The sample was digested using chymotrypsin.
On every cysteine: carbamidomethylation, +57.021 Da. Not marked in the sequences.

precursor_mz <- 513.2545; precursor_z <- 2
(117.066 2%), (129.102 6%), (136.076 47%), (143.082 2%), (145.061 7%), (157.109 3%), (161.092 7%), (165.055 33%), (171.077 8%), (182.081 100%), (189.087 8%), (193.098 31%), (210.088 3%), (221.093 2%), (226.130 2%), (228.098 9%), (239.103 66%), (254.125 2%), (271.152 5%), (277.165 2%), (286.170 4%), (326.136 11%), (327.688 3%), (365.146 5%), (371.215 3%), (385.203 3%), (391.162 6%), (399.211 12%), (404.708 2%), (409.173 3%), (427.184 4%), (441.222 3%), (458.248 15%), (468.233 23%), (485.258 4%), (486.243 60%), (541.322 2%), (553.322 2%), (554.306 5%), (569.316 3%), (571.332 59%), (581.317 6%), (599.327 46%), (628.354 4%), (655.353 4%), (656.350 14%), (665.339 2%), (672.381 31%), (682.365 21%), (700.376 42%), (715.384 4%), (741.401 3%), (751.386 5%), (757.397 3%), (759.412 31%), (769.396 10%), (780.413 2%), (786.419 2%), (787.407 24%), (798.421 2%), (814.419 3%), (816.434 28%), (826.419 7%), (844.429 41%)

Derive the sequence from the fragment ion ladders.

Neutral precursor mass: 1024.494 Da, from m/z 513.2545 at charge 2+.

The y series goes from the C-terminus, and its starting value is water plus a proton (19.018):
y1 182.081: +163.063 = Y
y2 239.103: +57.022 = G
y3 326.136: +87.033 = S
y4 427.184: +101.048 = T
Subtract the last y ion from the whole peptide (MH+): 598.32 = a stretch of undetermined residues

We read the b series from the N-terminus, starting from a proton (1.007):
b2 271.152: +270.145 = perhaps N + R (order unknown)
b3 399.211: +128.059 = Q
b4 486.243: +87.032 = S
b5 599.327: +113.084 = L/I
b6 700.376: +101.049 = T
b7 787.407: +87.031 = S
b8 844.429: +57.022 = G
Step from the last b ion to MH+ less water: 163.06 = Y

These singly charged ions give only part of the sequence: <gap 270.145>QSLTSGY. L stands for leucine or isoleucine, which have the same mass.

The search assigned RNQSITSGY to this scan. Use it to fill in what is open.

RN weighs 270.144, for the gap of 270.145.
Peptide mass: 1024.494 Da (calculated).

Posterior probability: 0.99
Peak labels:
int. SG-CO	117.066
imm Y	136.076
int. SG	145.061
int. TS-CO	161.092
int. TS-H2O	171.077
y1	182.081
int. TS	189.087
y2-H2O	221.093
y2	239.103
b2-NH3	254.125
b2	271.152
y3	326.136
a3	371.215
b7-H2O^2	385.203
b3	399.211
y4-H2O	409.173
y4	427.184
a4	458.248
b4-H2O	468.233
b4	486.243
a5	571.332
b5-H2O	581.317
b5	599.327
a6	672.381
b6-H2O	682.365
b6	700.376
a7	759.412
b7-H2O	769.396
b7	787.407
a8	816.434
b8-H2O	826.419
b8	844.429